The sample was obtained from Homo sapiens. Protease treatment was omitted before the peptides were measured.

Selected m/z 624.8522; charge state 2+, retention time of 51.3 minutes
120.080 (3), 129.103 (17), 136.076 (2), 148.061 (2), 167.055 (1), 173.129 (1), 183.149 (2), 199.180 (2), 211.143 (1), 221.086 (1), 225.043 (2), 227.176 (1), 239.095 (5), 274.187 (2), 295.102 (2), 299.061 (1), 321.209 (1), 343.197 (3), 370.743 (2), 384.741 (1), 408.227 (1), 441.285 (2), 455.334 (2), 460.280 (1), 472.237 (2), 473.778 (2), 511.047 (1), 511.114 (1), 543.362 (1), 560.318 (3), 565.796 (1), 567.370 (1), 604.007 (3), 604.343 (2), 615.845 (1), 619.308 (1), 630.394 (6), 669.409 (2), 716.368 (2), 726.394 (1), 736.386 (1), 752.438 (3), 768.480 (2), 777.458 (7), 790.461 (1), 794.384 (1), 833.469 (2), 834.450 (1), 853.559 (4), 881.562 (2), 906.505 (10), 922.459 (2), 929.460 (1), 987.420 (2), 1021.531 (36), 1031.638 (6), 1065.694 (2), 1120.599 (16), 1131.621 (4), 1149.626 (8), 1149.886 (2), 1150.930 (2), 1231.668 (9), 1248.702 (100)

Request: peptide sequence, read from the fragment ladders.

The precursor m/z of 624.8522 at charge 2+ translates to a neutral mass of 1247.690 Da.

From a start of water plus a proton (19.018), the y ions read from the C-terminal end:
y2 274.187: +255.169 = tentatively R + V, order unknown
y(n) 543.362: +269.175 = tentatively L/I + R, order unknown
y(n) 630.394: +87.032 = S
y(n) 777.458: +147.064 = F
y(n) 906.505: +129.047 = E
y(n) 1021.531: +115.026 = D
y(n) 1120.599: +99.068 = V
From the last y ion up to MH+: 128.10 = K

The b-ion series, read from the N-terminus, with a start of 1.007 (one proton):
b(n) 343.197: +342.190 = tentatively R + W, order unknown
b(n) 472.237: +129.040 = E
b(n) 619.308: +147.071 = F
b(n) 1131.621: +512.313 = an unassigned stretch
Subtracting water and the last b ion from MH+: 99.07 = V

From b 1131.621, y 274.187 and the neutral mass: 156.10 = R

From these steps alone: KVDEFS<gap 269.175>RV.

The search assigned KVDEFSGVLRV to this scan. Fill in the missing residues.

269.175 = GVL (calculated 269.174)
Calculated mass 1247.687 Da; observed 1247.690 Da.

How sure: almost certain, 99%
Fragment assignments:
immonium F 120.080
b2-NH3+ 211.143
y2+ 274.187
b3+ 343.197
b4+ 472.237
y5+ 543.362
precursor-H2O++ 615.845
b5+ 619.308
y6+ 630.394
y7+ 777.458
y8+ 906.505
y9+ 1021.531
y10+ 1120.599
b10+ 1131.621
precursor+ 1248.702